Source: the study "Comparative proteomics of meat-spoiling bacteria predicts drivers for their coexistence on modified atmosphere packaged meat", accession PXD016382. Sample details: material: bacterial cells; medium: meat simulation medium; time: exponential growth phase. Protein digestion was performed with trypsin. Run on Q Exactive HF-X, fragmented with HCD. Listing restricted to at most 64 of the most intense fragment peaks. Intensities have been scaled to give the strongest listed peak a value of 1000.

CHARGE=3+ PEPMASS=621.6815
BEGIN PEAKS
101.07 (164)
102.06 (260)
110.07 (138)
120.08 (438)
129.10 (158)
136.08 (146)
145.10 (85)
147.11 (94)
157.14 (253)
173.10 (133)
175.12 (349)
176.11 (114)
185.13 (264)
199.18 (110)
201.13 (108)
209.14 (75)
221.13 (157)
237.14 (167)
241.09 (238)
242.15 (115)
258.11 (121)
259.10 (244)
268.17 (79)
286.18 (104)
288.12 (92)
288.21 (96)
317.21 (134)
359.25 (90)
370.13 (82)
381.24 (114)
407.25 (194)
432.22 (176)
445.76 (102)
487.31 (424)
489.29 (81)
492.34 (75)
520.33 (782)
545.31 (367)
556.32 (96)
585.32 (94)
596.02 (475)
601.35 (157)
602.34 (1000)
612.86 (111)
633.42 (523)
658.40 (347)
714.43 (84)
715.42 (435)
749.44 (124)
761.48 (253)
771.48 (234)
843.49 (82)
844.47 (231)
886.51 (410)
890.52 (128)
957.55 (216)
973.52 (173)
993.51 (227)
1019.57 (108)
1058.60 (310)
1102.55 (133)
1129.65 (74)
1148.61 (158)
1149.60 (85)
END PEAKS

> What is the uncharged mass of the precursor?
Subtract 1.00728 from the m/z and multiply the result by 3: 1862.023 Da.

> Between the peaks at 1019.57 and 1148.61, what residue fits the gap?
Between the peaks lies a gap of 129.04, matching glutamate (E), for which the residue mass is 129.04.

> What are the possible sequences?
1. HVVALLQEEEIN[Deamidated]GAALR, high, 99%

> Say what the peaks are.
{"imm Q": 101.07, "imm E": 102.06, "imm H": 110.07, "internal-AL-28": 157.14, "y1": 175.12, "internal-AL": 185.13, "a2": 209.14, "b2": 237.14, "internal-EE-18": 241.09, "internal-LQ": 242.15, "internal-QE": 258.11, "internal-EE": 259.10, "y2": 288.21, "b6^2+": 317.21, "y3": 359.25, "b7^2+": 381.24, "b4": 407.25, "b8^2+": 445.76, "y5": 487.31, "b5": 520.33, "y6": 602.34, "b6": 633.42, "y7": 715.42, "b7": 761.48, "y8": 844.47, "b8": 890.52, "y9": 973.52, "b9": 1019.57, "y10": 1102.55, "b10": 1148.61}

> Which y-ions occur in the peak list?
y1, y2, y3, y5, y6, y7, y8, y9 and y10.